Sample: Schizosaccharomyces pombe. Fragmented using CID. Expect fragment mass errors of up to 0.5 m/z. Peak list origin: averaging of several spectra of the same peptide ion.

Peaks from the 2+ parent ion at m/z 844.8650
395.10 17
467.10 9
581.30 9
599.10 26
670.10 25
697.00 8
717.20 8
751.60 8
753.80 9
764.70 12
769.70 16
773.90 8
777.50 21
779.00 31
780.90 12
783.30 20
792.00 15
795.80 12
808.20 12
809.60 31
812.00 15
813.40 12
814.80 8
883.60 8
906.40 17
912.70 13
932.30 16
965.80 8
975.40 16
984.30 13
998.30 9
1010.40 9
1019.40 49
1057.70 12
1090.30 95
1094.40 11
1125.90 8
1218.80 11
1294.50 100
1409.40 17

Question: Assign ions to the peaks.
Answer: 395.10 = y3, 599.10 = y5, 670.10 = y6, 777.50 = b6, 779.00 = b13++, 783.30 = y7, 906.40 = b7, 1019.40 = b8, 1090.30 = b9, 1294.50 = b11, 1409.40 = b12

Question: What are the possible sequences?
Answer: HFDTFEELAGFDFN - 99%

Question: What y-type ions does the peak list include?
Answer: y3, y5, y6 and y7.

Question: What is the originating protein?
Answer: Uricase (SPCC1223.09, O74409), residues 194 to 207.

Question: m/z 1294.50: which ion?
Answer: The ion b11 accounts for m/z 1294.50: the first 11 residues (HFDTFEELAGF), charge 1+.

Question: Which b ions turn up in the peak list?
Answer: b6, b7, b8, b9, b11, b12 and b13.